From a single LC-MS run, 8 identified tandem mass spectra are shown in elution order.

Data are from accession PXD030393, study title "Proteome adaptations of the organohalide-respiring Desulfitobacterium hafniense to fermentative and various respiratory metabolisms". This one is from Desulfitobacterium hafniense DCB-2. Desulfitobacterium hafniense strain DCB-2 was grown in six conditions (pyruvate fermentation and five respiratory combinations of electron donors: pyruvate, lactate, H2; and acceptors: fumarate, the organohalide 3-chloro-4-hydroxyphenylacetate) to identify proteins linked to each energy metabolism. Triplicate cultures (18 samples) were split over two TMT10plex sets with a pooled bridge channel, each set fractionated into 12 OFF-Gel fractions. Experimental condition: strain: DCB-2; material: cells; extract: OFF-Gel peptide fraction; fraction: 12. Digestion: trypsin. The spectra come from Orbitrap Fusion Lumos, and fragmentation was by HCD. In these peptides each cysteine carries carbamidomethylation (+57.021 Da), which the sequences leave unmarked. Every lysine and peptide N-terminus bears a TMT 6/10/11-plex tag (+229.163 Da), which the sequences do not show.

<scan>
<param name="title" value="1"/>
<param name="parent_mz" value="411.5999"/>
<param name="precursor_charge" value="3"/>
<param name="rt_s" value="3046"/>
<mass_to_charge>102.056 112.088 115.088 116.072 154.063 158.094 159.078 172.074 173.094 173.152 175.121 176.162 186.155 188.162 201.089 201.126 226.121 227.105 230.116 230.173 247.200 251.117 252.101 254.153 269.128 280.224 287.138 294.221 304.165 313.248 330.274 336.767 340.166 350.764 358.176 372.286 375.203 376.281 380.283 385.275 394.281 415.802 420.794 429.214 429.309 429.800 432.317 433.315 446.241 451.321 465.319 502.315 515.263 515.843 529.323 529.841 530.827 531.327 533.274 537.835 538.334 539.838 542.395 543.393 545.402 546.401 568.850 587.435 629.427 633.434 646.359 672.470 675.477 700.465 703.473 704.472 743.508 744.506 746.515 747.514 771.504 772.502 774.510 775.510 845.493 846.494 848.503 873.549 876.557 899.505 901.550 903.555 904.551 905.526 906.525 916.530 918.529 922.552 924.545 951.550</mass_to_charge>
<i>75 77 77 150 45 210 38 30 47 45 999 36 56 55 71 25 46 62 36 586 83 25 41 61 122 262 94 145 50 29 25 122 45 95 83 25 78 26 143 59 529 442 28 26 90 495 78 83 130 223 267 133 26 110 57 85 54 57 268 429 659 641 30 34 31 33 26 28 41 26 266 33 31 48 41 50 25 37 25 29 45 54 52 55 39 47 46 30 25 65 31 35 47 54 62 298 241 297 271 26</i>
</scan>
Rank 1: KLSAAER
Probability: 99%
Explained peaks: 102.056 immonium E | 112.088 immonium R-NH3 | 158.094 y1-NH3+ | 175.121 y1+ | 230.116 internal SAA | 230.173 tag ion | 287.138 y2-NH3+ | 294.221 b1++ | 304.165 y2+ | 350.764 b2++ | 358.176 y3-NH3+ | 375.203 y3+ | 385.275 b3-H2O++ | 394.281 b3++ | 420.794 b4-H2O++ | 429.214 y4-NH3+ | 429.800 b4++ | 446.241 y4+ | 465.319 b5++ | 515.263 y5-H2O+ | 529.841 b6++ | 533.274 y5+ | 587.435 b1+ | 646.359 y6+

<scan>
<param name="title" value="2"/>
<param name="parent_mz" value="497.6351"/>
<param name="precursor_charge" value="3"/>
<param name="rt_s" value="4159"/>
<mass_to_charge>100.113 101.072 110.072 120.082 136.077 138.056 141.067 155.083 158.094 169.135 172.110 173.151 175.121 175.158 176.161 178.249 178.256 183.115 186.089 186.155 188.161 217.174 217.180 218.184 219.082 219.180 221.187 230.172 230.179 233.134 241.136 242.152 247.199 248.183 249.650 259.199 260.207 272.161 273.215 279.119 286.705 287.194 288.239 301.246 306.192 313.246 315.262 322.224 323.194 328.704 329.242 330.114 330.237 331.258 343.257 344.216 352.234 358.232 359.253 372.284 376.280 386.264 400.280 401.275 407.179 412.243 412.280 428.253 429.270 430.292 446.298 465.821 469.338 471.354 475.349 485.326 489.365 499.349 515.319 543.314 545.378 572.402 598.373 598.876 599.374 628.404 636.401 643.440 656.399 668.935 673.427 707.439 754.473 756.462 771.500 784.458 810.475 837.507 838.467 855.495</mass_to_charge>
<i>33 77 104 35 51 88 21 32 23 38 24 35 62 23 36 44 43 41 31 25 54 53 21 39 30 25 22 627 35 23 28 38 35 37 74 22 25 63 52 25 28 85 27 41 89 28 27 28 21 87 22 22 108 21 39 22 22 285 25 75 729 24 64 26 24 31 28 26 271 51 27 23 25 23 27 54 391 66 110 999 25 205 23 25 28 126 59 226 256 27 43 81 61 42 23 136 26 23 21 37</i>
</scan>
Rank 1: QANLQAM(ox)IK
Probability: 99%
Explained peaks: 101.072 immonium Q | 158.094 internal AN-CO | 186.089 internal AN | 219.082 internal AM(ox) | 230.172 tag ion | 242.152 internal LQ | 330.237 a1+ | 358.232 b1+ | 359.253 y1-NH3+ | 376.280 y1+ | 401.275 a2+ | 412.243 b2-NH3+ | 429.270 b2+ | 471.354 y2-H2O+ | 489.365 y2+ | 515.319 a3+ | 543.314 b3+ | 572.402 y3-CH4SO+ | 628.404 a4+ | 636.401 y3+ | 643.440 y4-CH4SO+ | 656.399 b4+ | 707.439 y4+ | 756.462 a5+ | 771.500 y5-CH4SO+ | 784.458 b5+ | 838.467 b6-NH3+ | 855.495 b6+

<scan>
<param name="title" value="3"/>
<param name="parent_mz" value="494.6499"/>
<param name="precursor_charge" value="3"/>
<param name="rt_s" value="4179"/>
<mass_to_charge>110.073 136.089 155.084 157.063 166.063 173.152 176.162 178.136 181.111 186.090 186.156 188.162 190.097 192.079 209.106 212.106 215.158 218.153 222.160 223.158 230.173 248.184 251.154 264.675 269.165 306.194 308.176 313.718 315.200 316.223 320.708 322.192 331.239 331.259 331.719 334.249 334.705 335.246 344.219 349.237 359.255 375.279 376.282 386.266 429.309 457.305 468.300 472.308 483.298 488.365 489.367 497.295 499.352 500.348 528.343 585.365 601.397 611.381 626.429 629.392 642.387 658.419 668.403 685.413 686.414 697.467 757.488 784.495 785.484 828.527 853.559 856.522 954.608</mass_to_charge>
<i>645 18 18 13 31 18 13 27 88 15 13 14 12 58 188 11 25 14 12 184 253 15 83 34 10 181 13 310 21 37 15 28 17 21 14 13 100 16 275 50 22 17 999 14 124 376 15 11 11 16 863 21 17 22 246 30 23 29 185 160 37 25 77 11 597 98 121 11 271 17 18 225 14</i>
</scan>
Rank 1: NIATGVAHIK
Probability: 99%
Explained peaks: 110.073 immonium H | 181.111 internal AH-CO | 209.106 internal AH | 223.158 internal HI-CO | 230.173 tag ion | 251.154 internal HI | 308.176 internal VAH | 313.718 y3++ | 316.223 a1+ | 322.192 internal AHI | 344.219 b1+ | 349.237 y4++ | 359.255 y1-NH3+ | 376.282 y1+ | 429.309 a2+ | 457.305 b2+ | 489.367 y2+ | 497.295 b8++ | 500.348 a3+ | 528.343 b3+ | 601.397 a4+ | 611.381 b4-H2O+ | 626.429 y3+ | 629.392 b4+ | 658.419 a5+ | 668.403 b5-H2O+ | 686.414 b5+ | 697.467 y4+ | 757.488 a6+ | 785.484 b6+ | 828.527 a7+ | 853.559 y6+ | 856.522 b7+ | 954.608 y7+

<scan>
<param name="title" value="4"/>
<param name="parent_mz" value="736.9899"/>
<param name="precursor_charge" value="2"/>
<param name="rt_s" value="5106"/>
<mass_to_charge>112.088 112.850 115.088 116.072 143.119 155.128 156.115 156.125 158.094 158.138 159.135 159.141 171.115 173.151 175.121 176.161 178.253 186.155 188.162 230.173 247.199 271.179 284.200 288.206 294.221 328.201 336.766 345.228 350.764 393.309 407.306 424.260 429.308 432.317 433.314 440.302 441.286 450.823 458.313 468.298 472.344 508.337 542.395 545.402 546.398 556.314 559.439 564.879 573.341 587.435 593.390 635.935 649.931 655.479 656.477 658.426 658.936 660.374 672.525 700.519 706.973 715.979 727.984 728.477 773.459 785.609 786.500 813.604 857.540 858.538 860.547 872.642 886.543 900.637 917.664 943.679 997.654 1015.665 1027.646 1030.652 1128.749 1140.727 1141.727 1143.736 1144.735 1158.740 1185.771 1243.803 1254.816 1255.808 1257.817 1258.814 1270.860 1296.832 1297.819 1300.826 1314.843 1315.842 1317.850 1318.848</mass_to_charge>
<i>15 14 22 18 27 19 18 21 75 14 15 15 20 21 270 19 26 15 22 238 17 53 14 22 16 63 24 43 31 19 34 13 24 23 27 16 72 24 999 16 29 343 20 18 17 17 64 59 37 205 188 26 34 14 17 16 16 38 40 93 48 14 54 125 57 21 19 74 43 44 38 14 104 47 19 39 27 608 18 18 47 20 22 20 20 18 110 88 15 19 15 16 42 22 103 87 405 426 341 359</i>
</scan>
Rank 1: KIISDLGLR
Probability: 99%
Explained peaks: 112.088 immonium R-NH3 | 143.119 internal LG-CO | 158.094 y1-NH3+ | 171.115 internal LG | 175.121 y1+ | 230.173 tag ion | 271.179 y2-NH3+ | 284.200 internal LGL | 288.206 y2+ | 328.201 y3-NH3+ | 345.228 y3+ | 440.302 y4-H2O+ | 441.286 y4-NH3+ | 450.823 b4++ | 458.313 y4+ | 508.337 b5++ | 556.314 y5-NH3+ | 559.439 a1+ | 564.879 b6++ | 573.341 y5+ | 587.435 b1+ | 593.390 b7++ | 649.931 b8++ | 660.374 y6+ | 672.525 a2+ | 700.519 b2+ | 727.984 p-H2O++ | 728.477 p-NH3++ | 773.459 y7+ | 785.609 a3+ | 813.604 b3+ | 872.642 a4+ | 886.543 y8+ | 900.637 b4+ | 997.654 b5-H2O+ | 1015.665 b5+ | 1128.749 b6+ | 1185.771 b7+

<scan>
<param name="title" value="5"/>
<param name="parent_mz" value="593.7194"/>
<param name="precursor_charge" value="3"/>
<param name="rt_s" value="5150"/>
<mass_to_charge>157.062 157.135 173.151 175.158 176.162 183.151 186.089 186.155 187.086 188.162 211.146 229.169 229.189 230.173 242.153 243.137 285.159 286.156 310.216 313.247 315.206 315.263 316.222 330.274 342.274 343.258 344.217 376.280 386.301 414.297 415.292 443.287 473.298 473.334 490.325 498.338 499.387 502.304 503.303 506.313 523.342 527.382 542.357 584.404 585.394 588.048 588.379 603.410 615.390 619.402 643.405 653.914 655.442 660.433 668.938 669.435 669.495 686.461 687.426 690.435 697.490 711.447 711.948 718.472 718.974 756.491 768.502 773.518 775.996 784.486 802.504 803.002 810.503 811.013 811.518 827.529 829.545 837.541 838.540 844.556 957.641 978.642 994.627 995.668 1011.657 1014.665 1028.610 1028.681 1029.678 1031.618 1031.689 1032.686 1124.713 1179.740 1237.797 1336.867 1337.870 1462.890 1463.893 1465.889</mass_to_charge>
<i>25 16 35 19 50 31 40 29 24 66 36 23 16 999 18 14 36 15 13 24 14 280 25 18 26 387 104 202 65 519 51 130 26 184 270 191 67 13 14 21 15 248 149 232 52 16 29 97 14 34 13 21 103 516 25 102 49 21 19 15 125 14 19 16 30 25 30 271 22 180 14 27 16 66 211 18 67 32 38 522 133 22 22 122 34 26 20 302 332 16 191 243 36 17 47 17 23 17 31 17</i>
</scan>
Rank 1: NVVLEPLVGRPK
Probability: 99%
Explained peaks: 230.173 tag ion | 316.222 a1+ | 344.217 b1+ | 376.280 y1+ | 415.292 a2+ | 443.287 b2+ | 473.334 y2+ | 498.338 y7++ | 542.357 b3+ | 588.048 p-NH3+++ | 588.379 p-NH3+++ isotope | 619.402 y9++ | 653.914 b10++ | 655.442 b4+ | 668.938 y10++ | 669.435 y4-NH3+ | 686.461 y4+ | 718.472 y11++ | 756.491 a5+ | 768.502 y5-NH3+ | 784.486 b5+ | 978.642 y7-NH3+ | 994.627 b7+ | 995.668 y7+ | 1124.713 y8+ | 1237.797 y9+ | 1336.867 y10+ | 1337.870 y10+ isotope
Probable second peptide in the scan: IAIGINK, 2+, precursor 593.91. Ions: 414.297 b2+ | 490.325 y2+ | 527.382 b3+ | 584.404 b4+ | 603.410 y3+ | 660.433 y4+ | 697.490 b5+ | 773.518 y5+ | 844.556 y6+

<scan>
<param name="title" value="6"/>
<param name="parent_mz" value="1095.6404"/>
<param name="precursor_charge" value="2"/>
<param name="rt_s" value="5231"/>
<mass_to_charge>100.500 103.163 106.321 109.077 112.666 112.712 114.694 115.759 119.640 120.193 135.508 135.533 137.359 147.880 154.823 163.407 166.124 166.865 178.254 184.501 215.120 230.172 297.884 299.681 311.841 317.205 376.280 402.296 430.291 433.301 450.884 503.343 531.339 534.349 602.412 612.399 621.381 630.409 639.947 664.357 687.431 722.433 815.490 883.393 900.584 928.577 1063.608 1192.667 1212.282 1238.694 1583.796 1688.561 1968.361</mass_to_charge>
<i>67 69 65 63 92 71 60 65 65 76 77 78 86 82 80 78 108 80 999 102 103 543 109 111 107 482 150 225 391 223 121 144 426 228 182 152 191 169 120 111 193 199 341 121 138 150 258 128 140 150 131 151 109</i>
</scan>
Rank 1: SITVGQLAQGANVTSTGK
Probability: 99%
Explained peaks: 230.172 tag ion | 317.205 b1+ | 376.280 y1+ | 402.296 a2+ | 430.291 b2+ | 433.301 y2+ | 503.343 a3+ | 531.339 b3+ | 534.349 y3+ | 602.412 a4+ | 612.399 b4-H2O+ | 621.381 y4+ | 630.409 b4+ | 687.431 b5+ | 722.433 y5+ | 815.490 b6+ | 900.584 a7+ | 928.577 b7+ | 1063.608 y9+

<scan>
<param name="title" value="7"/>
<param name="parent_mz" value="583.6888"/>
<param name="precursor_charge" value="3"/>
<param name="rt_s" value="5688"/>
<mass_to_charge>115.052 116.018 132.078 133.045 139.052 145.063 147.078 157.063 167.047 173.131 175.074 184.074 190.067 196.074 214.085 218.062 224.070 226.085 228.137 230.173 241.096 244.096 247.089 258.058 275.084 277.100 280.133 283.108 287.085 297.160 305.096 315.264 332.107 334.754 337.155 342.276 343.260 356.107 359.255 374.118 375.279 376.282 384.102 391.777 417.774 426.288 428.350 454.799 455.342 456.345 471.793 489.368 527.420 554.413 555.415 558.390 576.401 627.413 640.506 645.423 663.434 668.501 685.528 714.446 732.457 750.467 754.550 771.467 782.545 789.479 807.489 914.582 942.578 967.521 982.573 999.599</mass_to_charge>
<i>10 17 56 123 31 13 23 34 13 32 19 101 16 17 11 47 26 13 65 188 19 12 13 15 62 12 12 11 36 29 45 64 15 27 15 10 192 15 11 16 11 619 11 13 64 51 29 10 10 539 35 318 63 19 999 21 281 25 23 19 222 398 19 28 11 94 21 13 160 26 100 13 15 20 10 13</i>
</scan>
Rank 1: ILVINCGSSSLK
Probability: 99%
Explained peaks: 133.045 immonium C(cam) | 145.063 internal GS | 147.078 internal SS-CO | 157.063 internal SS-H2O | 175.074 internal SS | 190.067 internal CG-CO | 218.062 internal CG | 228.137 internal IN | 230.173 tag ion | 247.089 internal NC-CO | 275.084 internal NC | 287.085 internal CGS-H2O | 305.096 internal CGS | 315.264 a1+ | 332.107 internal NCG | 343.260 b1+ | 359.255 y1-NH3+ | 376.282 y1+ | 428.350 a2+ | 456.345 b2+ | 489.368 y2+ | 527.420 a3+ | 555.415 b3+ | 558.390 y3-H2O+ | 576.401 y3+ | 640.506 a4+ | 645.423 y4-H2O+ | 663.434 y4+ | 668.501 b4+ | 732.457 y5-H2O+ | 750.467 y5+ | 754.550 a5+ | 782.545 b5+ | 789.479 y6-H2O+ | 807.489 y6+ | 914.582 a6+ | 942.578 b6+ | 967.521 y7+ | 982.573 b7-NH3+ | 999.599 b7+

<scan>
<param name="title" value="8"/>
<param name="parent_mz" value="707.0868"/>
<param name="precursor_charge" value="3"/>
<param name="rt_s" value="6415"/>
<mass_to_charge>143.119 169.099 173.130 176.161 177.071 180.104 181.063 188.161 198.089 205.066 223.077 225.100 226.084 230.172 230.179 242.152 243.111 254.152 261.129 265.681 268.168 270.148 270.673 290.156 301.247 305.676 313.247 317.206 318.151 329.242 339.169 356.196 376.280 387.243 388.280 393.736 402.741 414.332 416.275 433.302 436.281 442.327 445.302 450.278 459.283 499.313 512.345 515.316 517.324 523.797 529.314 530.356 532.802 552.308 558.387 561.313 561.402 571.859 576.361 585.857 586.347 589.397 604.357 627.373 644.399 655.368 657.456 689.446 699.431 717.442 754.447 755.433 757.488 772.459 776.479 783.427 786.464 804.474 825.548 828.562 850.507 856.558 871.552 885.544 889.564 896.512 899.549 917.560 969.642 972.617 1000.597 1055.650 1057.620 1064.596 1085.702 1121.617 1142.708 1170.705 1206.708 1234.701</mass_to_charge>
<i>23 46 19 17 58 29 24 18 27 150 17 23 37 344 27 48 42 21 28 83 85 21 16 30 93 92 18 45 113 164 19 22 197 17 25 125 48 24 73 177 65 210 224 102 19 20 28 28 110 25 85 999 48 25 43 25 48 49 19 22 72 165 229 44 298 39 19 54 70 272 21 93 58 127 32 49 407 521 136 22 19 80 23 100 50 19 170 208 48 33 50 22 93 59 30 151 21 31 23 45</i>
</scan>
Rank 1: SVTSLSIM(ox)GLLQNPGK
Probability: 99%
Explained peaks: 177.071 internal M(ox)G-CO | 205.066 internal M(ox)G | 230.172 tag ion | 242.152 internal LQ | 243.111 internal QN | 261.129 internal IM(ox) | 265.681 y3++ | 317.206 b1+ | 318.151 internal IM(ox)G | 356.196 internal LQN | 376.280 y1+ | 388.280 a2+ | 416.275 b2+ | 433.302 y2+ | 499.313 b3-H2O+ | 512.345 y3-H2O+ | 517.324 b3+ | 530.356 y3+ | 576.361 a4+ | 586.347 b4-H2O+ | 604.357 b4+ | 627.373 y4-NH3+ | 644.399 y4+ | 689.446 a5+ | 699.431 b5-H2O+ | 717.442 b5+ | 755.433 y5-NH3+ | 772.459 y5+ | 776.479 a6+ | 786.464 b6-H2O+ | 804.474 b6+ | 885.544 y6+ | 889.564 a7+ | 899.549 b7-H2O+ | 917.560 b7+ | 1000.597 b8-CH4SO+ | 1055.650 y8+ | 1057.620 b9-CH4SO+ | 1064.596 b8+ | 1121.617 b9+ | 1170.705 b10-CH4SO+ | 1206.708 a10+ | 1234.701 b10+